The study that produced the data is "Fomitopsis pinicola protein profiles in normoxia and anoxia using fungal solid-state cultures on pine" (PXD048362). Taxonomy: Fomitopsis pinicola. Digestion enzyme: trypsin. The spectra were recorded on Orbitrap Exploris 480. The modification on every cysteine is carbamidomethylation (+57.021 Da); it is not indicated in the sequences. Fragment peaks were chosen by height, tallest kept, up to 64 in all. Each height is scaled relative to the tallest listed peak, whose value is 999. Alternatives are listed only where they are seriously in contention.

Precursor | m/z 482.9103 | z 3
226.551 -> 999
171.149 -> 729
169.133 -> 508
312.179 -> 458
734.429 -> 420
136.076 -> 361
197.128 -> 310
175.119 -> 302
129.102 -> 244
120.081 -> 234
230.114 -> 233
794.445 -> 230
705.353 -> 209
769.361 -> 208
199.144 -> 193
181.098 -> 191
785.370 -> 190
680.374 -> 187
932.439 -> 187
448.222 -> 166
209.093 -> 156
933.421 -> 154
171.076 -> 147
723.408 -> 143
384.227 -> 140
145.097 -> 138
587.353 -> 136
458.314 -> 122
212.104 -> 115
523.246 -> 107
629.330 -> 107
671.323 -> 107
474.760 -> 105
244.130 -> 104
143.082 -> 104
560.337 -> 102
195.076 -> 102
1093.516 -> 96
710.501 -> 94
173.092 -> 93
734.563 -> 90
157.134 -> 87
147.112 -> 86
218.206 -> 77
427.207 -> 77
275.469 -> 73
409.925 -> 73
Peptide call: VVSTQFNMLDHR (0.99)
PTMs: none
Calculated monoisotopic mass: 1445.7085 Da
Precursor mass error: +0.4 ppm
Explained intensity: 26%
Protein match: DUF1692-domain-containing protein (FOMPIDRAFT_1025000, S8F7A8)
Protein positions: 299-310
Precursor neutral mass: 1445.709 Da
Residues the ladder does not order: S3-Q5, M8-L9
Ions assigned:
226.551 -> 999 n/a
171.149 -> 729 a2
169.133 -> 508 n/a
312.179 -> 458 y2
734.429 -> 420 n/a
136.076 -> 361 n/a
197.128 -> 310 n/a
175.119 -> 302 y1
129.102 -> 244 n/a
120.081 -> 234 Imm-F
230.114 -> 233 n/a
794.445 -> 230 n/a
705.353 -> 209 n/a
769.361 -> 208 n/a
199.144 -> 193 b2
181.098 -> 191 n/a
785.370 -> 190 y6
680.374 -> 187 n/a
932.439 -> 187 y7
448.222 -> 166 n/a
209.093 -> 156 n/a
933.421 -> 154 n/a
171.076 -> 147 n/a
723.408 -> 143 n/a
384.227 -> 140 n/a
145.097 -> 138 n/a
587.353 -> 136 n/a
458.314 -> 122 n/a
212.104 -> 115 n/a
523.246 -> 107 n/a
629.330 -> 107 n/a
671.323 -> 107 y5
474.760 -> 105 n/a
244.130 -> 104 n/a
143.082 -> 104 n/a
560.337 -> 102 n/a
195.076 -> 102 n/a
1093.516 -> 96 n/a
710.501 -> 94 n/a
173.092 -> 93 n/a
734.563 -> 90 n/a
157.134 -> 87 n/a
147.112 -> 86 n/a
218.206 -> 77 n/a
427.207 -> 77 y3
275.469 -> 73 n/a
409.925 -> 73 n/a